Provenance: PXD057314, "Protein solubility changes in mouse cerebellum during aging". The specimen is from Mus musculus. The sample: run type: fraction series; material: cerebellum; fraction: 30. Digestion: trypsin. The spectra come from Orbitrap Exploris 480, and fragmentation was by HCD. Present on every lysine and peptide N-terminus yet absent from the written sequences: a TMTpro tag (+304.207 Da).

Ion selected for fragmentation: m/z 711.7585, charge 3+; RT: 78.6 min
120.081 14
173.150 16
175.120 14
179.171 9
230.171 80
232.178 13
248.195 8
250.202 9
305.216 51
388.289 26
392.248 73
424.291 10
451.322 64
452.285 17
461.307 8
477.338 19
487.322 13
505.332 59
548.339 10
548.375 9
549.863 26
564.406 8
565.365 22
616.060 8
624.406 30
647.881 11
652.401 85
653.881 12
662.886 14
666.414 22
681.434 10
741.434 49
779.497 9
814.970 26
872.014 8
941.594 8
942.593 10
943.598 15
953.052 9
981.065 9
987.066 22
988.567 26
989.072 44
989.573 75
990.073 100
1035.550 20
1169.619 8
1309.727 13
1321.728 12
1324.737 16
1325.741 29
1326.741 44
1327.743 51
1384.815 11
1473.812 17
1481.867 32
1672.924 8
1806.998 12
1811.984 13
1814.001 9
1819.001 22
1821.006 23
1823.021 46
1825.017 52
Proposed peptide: SIFPGGGDKTNK (confidence 0.99)
Mods: only the fixed ones
Molecular formula: C77[13C]21H160N18[15N]6O27
Calculated mass: 2132.2411 Da
Error: +5.9 ppm
Bond coverage: 8 of 11
From protein: Serine/threonine-protein kinase PAK 3 (Pak3, Q61036)
Protein's organism: Mus musculus
Observed mass: 2132.254 Da
Order not fixed by the main ion series: G5-D8
Peak identities: 451.322 [y1]; 565.365 [y2]; 666.414 [y3]; 549.863 [y4(2+)]; 1384.815 [y8]; 1481.867 [y9]; 741.434 [y9(2+)]; 814.970 [y10(2+)]; 392.248 [b1]; 505.332 [b2]; 652.401 [b3]; 1035.550 [b8]; 548.339 [y2-17]; 487.322 [b2-18]; 477.338 [a2]; 624.406 [a3]; 120.081 [imm F]; 305.216 [intact tag]